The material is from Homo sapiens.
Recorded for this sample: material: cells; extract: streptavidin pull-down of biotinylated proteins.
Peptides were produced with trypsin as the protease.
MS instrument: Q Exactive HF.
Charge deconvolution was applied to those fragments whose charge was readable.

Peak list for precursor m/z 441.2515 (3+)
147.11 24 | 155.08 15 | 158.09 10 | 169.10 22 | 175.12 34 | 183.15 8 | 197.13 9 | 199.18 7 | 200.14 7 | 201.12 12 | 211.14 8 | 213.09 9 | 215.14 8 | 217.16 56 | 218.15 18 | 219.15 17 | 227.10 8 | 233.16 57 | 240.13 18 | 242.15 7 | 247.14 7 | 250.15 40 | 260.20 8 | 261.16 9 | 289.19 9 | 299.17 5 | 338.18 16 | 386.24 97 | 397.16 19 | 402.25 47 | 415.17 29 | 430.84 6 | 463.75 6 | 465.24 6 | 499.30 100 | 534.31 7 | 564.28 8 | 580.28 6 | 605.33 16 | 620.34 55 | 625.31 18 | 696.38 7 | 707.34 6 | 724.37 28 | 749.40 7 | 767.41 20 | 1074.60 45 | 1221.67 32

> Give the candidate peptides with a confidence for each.
NYHPIVVPGLGR - 99%

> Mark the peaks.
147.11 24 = ? | 155.08 15 = ? | 158.09 10 = y1-NH3 | 169.10 22 = ? | 175.12 34 = y1 | 183.15 8 = ? | 197.13 9 = ? | 199.18 7 = ? | 200.14 7 = ? | 201.12 12 = ? | 211.14 8 = ? | 213.09 9 = ? | 215.14 8 = ? | 217.16 56 = ? | 218.15 18 = ? | 219.15 17 = ? | 227.10 8 = ? | 233.16 57 = ? | 240.13 18 = ? | 242.15 7 = ? | 247.14 7 = ? | 250.15 40 = y5++ | 260.20 8 = ? | 261.16 9 = ? | 289.19 9 = ? | 299.17 5 = ? | 338.18 16 = ? | 386.24 97 = ? | 397.16 19 = b3-H2O | 402.25 47 = y4 | 415.17 29 = b3 | 430.84 6 = ? | 463.75 6 = ? | 465.24 6 = ? | 499.30 100 = y5 | 534.31 7 = ? | 564.28 8 = ? | 580.28 6 = ? | 605.33 16 = ? | 620.34 55 = ? | 625.31 18 = b5 | 696.38 7 = a6 | 707.34 6 = ? | 724.37 28 = b6 | 749.40 7 = ? | 767.41 20 = ? | 1074.60 45 = ? | 1221.67 32 = ?

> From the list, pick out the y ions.
y1, y4 and y5.

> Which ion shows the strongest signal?
The peak at m/z 499.30 comes from y5, that is, the last 5 residues (PGLGR), charge 1+.

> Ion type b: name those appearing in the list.
b3, b5 and b6.

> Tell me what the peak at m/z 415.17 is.
The ion b3 accounts for m/z 415.17: the first 3 residues (NYH), charge 1+.